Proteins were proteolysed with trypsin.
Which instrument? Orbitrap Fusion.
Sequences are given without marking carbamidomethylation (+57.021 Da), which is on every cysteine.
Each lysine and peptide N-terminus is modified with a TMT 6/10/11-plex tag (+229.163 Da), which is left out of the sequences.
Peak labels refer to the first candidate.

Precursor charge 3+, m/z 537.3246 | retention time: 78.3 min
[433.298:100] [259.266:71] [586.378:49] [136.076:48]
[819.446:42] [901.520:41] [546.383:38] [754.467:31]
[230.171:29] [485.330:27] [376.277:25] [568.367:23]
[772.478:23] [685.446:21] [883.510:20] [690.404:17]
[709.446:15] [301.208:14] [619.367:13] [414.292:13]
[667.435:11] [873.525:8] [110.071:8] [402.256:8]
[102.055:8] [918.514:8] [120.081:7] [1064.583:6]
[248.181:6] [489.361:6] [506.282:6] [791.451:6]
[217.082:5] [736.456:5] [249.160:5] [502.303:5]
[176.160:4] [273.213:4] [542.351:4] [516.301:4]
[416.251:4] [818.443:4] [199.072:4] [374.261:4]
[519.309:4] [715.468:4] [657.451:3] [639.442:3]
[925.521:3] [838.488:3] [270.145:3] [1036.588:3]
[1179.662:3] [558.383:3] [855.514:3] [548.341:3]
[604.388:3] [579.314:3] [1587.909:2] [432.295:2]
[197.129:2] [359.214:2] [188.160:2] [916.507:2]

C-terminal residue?
K, that is, lysine.

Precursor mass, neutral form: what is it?
The calculation (m/z − 1.00728) × 3 returns 1608.952 Da.

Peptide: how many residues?
Residues: 11.

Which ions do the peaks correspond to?
376.28 → y1
433.30 → y2
546.38 → y3
709.45 → y4
838.49 → y5
925.52 → y6
301.21 → b1
414.29 → b2
485.33 → b3
586.38 → b4
685.45 → b5
772.48 → b6
901.52 → b7
1064.58 → b8
568.37 → b4-18
667.44 → b5-18
754.47 → b6-18
883.51 → b7-18
273.21 → a1
558.38 → a4
657.45 → a5
873.53 → a7
1036.59 → a8
199.07 → int(SE-18)
217.08 → int(SE)
102.06 → imm(E)
136.08 → imm(Y)
230.17 → intact tag

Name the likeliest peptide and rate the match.
ALATVSEYLGK
Probability: 0.99
Alternative assignments: none in contention

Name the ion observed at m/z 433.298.
The ion observed at m/z 433.298 is y2. It represents the last 2 residues (GK), charge 1+.

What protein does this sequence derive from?
1-pyrroline-5-carboxylate dehydrogenase 2 (putC, P94391), residues 25 to 35.